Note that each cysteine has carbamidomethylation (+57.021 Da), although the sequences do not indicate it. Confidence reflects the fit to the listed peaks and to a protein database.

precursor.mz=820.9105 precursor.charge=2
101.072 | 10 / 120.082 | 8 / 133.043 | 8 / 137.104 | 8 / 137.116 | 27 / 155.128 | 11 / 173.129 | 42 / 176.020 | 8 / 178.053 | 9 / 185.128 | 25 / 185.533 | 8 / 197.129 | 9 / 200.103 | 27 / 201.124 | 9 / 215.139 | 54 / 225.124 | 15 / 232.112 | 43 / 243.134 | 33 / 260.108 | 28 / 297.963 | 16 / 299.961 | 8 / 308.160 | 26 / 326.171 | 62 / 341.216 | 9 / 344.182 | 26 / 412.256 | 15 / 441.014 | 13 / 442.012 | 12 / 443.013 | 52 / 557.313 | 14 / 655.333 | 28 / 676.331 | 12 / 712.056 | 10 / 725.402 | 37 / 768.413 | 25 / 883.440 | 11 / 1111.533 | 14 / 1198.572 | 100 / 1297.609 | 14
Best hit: ELTVSNNDINEAGVR(+10) (0.99)
Mods: a heavy SILAC label on R15
Formula: C60[13C]6H111N17[15N]4O27
Calculated mass: 1639.8041 Da
Precursor error: +1.4 ppm
Observed mass: 1639.806 Da
Explained peaks: 173.129 int(TV-CO); 185.128 y(1); 201.124 int(TV); 215.139 a(2); 225.124 b(2)-H2O; 243.134 b(2); 326.171 b(3)-H2O; 341.216 y(3); 344.182 b(3); 412.256 y(4); 655.333 y(6); 768.413 y(7); 883.440 y(8); 1111.533 y(10); 1198.572 y(11)

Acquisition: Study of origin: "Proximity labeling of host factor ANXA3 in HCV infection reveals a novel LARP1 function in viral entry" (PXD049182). Sample details: organism: Homo sapiens; hepatitis C virus; strain: Huh7.5; material: cell lysate streptavidin pull-down; extract: biotinylated proteins, streptavidin enrichment, in-gel trypsin digest. Protein digestion was performed with trypsin. Fragmentation by HCD; spectra measured on Q Exactive.